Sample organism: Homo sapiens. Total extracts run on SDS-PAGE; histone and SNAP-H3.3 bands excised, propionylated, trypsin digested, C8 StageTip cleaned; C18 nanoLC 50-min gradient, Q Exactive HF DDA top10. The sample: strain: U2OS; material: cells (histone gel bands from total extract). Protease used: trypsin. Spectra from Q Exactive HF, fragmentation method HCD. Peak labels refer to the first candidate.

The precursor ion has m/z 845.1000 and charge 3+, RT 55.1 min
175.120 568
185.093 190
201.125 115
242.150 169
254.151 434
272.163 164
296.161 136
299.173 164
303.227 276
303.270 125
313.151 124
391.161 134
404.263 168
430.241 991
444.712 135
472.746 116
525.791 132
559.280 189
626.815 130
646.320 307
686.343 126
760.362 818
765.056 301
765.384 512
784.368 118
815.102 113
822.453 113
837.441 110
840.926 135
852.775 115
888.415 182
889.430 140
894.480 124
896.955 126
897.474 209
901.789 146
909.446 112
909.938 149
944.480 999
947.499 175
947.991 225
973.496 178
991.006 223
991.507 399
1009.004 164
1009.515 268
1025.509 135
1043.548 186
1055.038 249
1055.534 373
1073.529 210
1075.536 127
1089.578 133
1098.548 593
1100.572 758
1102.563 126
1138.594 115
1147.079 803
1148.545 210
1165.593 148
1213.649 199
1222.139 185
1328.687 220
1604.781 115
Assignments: 175.120 y1; 430.241 y4; 559.280 y5; 646.320 y6; 760.362 y7; 944.480 y8; 472.746 y8^2; 1043.548 y9; 1100.572 y10; 1213.649 y11; 1328.687 y12; 894.480 y15^2; 1009.004 y17^2; 272.163 b3; 254.151 b3-H2O; 391.161 FQD internal
Likeliest peptide: ATVASSTQK[Propionyl]FQDLGVK[Propionyl]NSEPSAR
Assignment confidence: 0.90
Mods: propionylation on K9 and propionylation on K16
Calculated monoisotopic mass: 2532.2820 Da
Precursor mass error: -1.5 ppm
Explained intensity: 40%
Bonds covered: 13 of 22
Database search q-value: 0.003
Source protein: Septin-9 (SEPTIN9, Q9UHD8)
Residues: 54-76
Organism: Homo sapiens
Precursor neutral mass: 2532.278 Da
Order not shown by the fragments: A1-V3, A4-S6, T7-Q8, K9-Q11, P20-A22